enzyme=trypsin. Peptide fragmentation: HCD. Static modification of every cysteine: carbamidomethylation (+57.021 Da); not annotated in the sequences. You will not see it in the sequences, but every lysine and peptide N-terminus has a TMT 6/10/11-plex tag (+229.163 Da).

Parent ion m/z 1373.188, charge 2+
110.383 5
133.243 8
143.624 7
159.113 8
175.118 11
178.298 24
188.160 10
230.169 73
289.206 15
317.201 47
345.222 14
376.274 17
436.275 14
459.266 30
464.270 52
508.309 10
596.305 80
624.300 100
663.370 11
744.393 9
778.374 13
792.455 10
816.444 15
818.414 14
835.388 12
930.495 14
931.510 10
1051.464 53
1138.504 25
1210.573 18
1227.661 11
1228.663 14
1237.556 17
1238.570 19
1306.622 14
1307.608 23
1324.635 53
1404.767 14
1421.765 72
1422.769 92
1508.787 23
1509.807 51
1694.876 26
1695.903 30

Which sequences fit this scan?
SFCPGGTDSVSPPPSIITQENLGR 99%

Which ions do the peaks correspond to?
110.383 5 n/a
133.243 8 n/a
143.624 7 n/a
159.113 8 n/a
175.118 11 y1
178.298 24 n/a
188.160 10 n/a
230.169 73 intact tag
289.206 15 a1
317.201 47 b1
345.222 14 y3
376.274 17 n/a
436.275 14 a2
459.266 30 y4
464.270 52 b2
508.309 10 internal PPSII
596.305 80 a3
624.300 100 b3
663.370 11 n/a
744.393 9 n/a
778.374 13 b5
792.455 10 n/a
816.444 15 n/a
818.414 14 n/a
835.388 12 b6
930.495 14 y8
931.510 10 n/a
1051.464 53 b8
1138.504 25 b9
1210.573 18 n/a
1227.661 11 y11
1228.663 14 y11 M+1
1237.556 17 b10
1238.570 19 b10 M+1
1306.622 14 n/a
1307.608 23 n/a
1324.635 53 n/a
1404.767 14 y13-NH3
1421.765 72 y13
1422.769 92 y13 M+1
1508.787 23 y14
1509.807 51 n/a
1694.876 26 y16
1695.903 30 n/a

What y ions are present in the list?
y1, y3, y4, y8, y11, y13, y14 and y16.